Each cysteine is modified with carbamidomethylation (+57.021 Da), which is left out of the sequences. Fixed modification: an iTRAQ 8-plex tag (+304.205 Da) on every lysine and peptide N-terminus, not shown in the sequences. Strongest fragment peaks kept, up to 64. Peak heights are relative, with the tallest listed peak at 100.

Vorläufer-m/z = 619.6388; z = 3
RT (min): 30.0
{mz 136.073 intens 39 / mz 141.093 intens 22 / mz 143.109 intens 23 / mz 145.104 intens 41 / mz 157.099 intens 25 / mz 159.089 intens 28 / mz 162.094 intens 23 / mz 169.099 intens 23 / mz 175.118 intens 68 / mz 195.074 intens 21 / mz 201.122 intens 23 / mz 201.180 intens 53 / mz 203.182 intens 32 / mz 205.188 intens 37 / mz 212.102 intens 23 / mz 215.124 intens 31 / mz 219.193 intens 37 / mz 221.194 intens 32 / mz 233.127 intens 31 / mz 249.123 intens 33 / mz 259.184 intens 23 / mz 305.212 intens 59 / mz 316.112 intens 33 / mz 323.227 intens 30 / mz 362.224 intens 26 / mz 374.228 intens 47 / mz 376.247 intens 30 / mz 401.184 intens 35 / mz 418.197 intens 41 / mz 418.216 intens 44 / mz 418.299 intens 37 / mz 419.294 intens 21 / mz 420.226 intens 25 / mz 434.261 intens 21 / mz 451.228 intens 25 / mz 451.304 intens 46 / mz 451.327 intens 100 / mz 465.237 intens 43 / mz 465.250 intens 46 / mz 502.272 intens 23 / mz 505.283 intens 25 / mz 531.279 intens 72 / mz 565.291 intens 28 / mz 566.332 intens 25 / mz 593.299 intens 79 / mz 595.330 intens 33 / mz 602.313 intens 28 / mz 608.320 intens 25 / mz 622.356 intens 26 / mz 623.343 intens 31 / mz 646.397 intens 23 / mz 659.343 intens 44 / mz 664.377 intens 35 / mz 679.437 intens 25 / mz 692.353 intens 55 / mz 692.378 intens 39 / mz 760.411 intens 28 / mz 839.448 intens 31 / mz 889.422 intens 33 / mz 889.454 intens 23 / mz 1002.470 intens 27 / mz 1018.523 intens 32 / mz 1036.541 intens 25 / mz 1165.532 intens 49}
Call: CQVFEETQIGGER
Confidence: very strong, 99%
PTMs: only the fixed ones; Formula: C71[13C]7H125N22[15N]O27S; Theoretical neutral mass: 1855.9041 Da; Error: -5.1 ppm; Explained intensity: 27%; Backbone bonds with an ion: 9 of 12; Protein's organism: Felis catus; Measured neutral mass: 1855.895 Da; Order not fixed by the main ion series: E6-T7, G10-E12
Interpreted peaks:
ion	m/z
b2	593.299
y5	531.279
y1	175.118
y10	1165.532
y6	659.343
b1	465.237
y4	418.197
b3	692.378
a3	664.377
y4-NH3	401.184
y8	889.422
b4	839.448
a2	565.291

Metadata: The sample is from Felis catus. Digestion protease: trypsin. Measurements were performed with TripleTOF 5600 as the instrument.